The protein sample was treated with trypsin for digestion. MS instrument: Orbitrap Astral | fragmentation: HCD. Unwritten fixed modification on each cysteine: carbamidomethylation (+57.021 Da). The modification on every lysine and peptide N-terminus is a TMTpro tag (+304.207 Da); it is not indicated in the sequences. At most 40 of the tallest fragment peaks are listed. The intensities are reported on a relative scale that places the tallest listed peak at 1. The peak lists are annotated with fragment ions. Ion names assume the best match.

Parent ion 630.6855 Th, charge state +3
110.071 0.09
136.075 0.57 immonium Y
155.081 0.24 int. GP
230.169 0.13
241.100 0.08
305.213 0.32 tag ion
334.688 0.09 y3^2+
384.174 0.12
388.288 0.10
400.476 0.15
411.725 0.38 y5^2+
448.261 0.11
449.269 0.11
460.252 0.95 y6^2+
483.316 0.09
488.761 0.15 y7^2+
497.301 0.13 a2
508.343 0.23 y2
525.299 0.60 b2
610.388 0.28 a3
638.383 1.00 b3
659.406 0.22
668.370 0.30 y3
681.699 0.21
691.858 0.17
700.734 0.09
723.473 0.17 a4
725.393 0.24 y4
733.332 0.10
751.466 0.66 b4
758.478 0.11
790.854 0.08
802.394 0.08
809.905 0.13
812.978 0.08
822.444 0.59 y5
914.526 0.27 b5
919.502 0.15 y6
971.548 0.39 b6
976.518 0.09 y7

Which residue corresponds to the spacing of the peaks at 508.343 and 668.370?
Observed 160.027, residue mass 160.031, matched to cysteine (C) with carbamidomethylation.

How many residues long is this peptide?
Number of residues: 12.

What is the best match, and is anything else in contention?
GYLLYGPPGCGK (very high, 99%)

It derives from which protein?
Mitochondrial chaperone BCS1 (BCS1L, Q9Y276), residues 225 to 236.